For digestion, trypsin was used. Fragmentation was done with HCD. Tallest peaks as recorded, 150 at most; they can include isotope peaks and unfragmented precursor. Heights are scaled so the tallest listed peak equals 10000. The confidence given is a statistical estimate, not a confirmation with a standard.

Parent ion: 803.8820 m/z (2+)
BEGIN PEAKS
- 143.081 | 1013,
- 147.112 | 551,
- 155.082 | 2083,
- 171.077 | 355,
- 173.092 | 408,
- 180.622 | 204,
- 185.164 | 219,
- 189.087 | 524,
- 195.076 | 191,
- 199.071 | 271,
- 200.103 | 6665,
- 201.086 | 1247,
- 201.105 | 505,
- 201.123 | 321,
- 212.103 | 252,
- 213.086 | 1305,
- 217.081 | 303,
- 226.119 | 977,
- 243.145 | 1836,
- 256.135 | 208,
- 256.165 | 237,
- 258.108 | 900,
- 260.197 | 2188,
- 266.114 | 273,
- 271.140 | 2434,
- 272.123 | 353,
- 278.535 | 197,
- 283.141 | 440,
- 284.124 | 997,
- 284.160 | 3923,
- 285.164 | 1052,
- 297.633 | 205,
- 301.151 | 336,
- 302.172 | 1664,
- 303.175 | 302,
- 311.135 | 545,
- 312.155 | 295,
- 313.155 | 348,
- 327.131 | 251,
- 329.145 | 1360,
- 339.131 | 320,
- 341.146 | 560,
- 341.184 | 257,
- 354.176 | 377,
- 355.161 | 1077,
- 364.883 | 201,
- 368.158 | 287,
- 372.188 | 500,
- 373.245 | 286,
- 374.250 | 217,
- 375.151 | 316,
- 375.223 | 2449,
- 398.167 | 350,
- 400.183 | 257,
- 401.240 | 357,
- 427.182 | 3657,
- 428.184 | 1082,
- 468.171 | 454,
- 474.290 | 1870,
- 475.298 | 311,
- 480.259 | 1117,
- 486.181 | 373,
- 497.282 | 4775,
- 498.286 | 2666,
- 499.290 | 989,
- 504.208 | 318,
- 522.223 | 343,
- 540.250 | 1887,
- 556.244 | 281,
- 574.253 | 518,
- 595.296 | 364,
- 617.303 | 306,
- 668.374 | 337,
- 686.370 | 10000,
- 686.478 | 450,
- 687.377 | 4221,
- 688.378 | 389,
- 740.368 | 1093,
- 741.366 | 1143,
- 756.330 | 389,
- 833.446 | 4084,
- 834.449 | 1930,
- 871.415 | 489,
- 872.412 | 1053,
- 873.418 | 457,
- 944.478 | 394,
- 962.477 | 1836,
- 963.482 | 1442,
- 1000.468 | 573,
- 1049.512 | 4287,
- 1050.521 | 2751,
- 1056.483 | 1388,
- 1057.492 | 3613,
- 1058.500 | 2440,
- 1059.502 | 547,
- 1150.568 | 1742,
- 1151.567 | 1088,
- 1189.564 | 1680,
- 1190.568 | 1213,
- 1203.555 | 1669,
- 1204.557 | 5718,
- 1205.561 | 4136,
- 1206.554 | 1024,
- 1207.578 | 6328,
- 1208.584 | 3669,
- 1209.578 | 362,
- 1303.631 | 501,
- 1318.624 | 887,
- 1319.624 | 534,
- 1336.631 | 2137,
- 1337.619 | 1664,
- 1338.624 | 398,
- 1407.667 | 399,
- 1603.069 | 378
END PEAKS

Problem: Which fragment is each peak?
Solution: y1 = 147.112, y2 = 260.197, y3 = 375.223, y4 = 474.290, y6 = 686.370, y7 = 833.446, y8 = 962.477, y9 = 1049.512, y10 = 1150.568, y11 = 1207.578, y12 = 1336.631, y13 = 1407.667, b3 = 200.103, b4 = 271.140, b5 = 400.183, y8-H2O = 944.478, y11-H2O = 1189.564, y11-H2O++ = 595.296, y12-H2O = 1318.624, a4 = 243.145, a5 = 372.188, int(AA) = 143.081, int(AE-CO) = 173.092, int(SE-H2O) = 199.071, int(AE) = 201.086, int(PD) = 213.086, int(SE) = 217.081, int(AEG) = 258.108, int(AAE) = 272.123, int(PDV) = 312.155, int(AAEG) = 329.145, int(EGTS) = 375.151, int(PDVD) = 427.182, b3 isotope = 201.105, int(PDVD) isotope = 428.184, y4 isotope = 475.298, y6 isotope = 687.377, y6 2nd isotope = 688.378, y7 isotope = 834.449, y8 isotope = 963.482, y9 isotope = 1050.521, y10 isotope = 1151.567, y11-H2O isotope = 1190.568, y11 isotope = 1208.584, y11 2nd isotope = 1209.578, y12-H2O isotope = 1319.624

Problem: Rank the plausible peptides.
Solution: GAAAEGTSEFPDVDLK
Confidence: 99%
Probably co-isolated: TSLVFGQMNEPPGAR [z=2] - b2 = 189.087, b3 = 302.172, y3 = 303.175, b4 = 401.240, y5 = 497.282, y7 = 740.368, y10 = 1056.483, y11 = 1203.555, b11 = 1204.557